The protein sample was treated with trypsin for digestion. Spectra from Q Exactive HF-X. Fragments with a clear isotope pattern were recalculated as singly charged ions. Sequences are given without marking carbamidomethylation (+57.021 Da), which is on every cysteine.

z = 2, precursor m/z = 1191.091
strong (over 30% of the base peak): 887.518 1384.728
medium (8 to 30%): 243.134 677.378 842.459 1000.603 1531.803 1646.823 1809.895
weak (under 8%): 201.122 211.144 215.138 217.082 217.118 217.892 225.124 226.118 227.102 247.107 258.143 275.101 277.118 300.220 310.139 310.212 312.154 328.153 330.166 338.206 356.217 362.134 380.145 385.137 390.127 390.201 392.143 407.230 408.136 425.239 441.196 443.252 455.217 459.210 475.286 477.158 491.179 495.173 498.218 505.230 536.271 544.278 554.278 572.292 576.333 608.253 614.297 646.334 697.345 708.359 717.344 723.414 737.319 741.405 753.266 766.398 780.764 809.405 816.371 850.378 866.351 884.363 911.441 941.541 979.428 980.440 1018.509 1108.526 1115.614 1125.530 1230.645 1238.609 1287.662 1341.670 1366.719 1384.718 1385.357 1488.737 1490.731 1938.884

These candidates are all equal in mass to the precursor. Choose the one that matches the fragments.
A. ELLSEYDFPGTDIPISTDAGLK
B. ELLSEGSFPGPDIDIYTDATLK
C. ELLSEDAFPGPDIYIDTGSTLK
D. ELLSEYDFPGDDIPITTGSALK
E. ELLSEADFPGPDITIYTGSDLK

The answer is D.

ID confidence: high, 99%
Fragment matches:
m/z 201.122: LS internal
m/z 211.144: IP internal
m/z 215.138: a2
m/z 217.082: SE internal
m/z 225.124: b2-H2O
m/z 243.134: b2
m/z 312.154: LSE-H2O internal
m/z 330.166: LSE internal
m/z 338.206: b3-H2O
m/z 356.217: b3
m/z 362.134: SEY-H2O internal
m/z 380.145: SEY internal
m/z 385.137: PGDD internal
m/z 390.127: EYD-H2O internal
m/z 408.136: EYD internal
m/z 425.239: b4-H2O
m/z 441.196: DDIP internal
m/z 443.252: b4
m/z 475.286: y5
m/z 495.173: SEYD internal
m/z 498.218: PGDDI internal
m/z 554.278: b5-H2O
m/z 572.292: b5
m/z 576.333: y6
m/z 677.378: y7
m/z 717.344: b6-H2O
m/z 766.398: y15++
m/z 850.378: b7
m/z 887.518: y9
m/z 979.428: b8-H2O
m/z 1000.603: y10
m/z 1115.614: y11
m/z 1230.645: y12
m/z 1287.662: y13
m/z 1366.719: y14-H2O
m/z 1384.728: y14
m/z 1531.803: y15
m/z 1646.823: y16
m/z 1809.895: y17